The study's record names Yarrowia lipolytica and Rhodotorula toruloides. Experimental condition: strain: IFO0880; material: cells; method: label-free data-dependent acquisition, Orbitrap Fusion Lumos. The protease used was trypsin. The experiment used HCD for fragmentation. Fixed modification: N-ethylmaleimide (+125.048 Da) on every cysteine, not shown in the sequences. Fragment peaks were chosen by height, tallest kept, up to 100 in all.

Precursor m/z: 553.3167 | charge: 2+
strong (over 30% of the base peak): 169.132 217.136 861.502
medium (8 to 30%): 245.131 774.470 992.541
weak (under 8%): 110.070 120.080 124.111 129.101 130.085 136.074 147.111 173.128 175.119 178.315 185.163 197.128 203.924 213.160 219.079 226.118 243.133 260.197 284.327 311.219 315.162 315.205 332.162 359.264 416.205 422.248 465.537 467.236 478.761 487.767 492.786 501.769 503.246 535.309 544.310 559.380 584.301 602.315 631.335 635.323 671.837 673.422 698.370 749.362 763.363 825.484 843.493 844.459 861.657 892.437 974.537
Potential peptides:
#1 LMSTNSLVLK - 0.99
Formula: C48H88N12O15S | Theoretical neutral mass: 1104.6213 Da | Error: -2.2 ppm | Stretches of unproven order: S6-L7
Peak identities: 129.101 y1-H2O+, 130.085 y1-NH3+, 147.111 y1+, 185.163 int(LV-CO), 213.160 int(LV), 217.136 a2+, 219.079 int(MS), 245.131 b2+, 260.197 y2+, 332.162 b3+, 359.264 y3+, 422.248 y8-H2O++, 487.767 y9-H2O++, 544.310 parent-H2O++, 559.380 y5+, 673.422 y6+, 774.470 y7+, 843.493 y8-H2O+, 861.502 y8+, 974.537 y9-H2O+, 992.541 y9+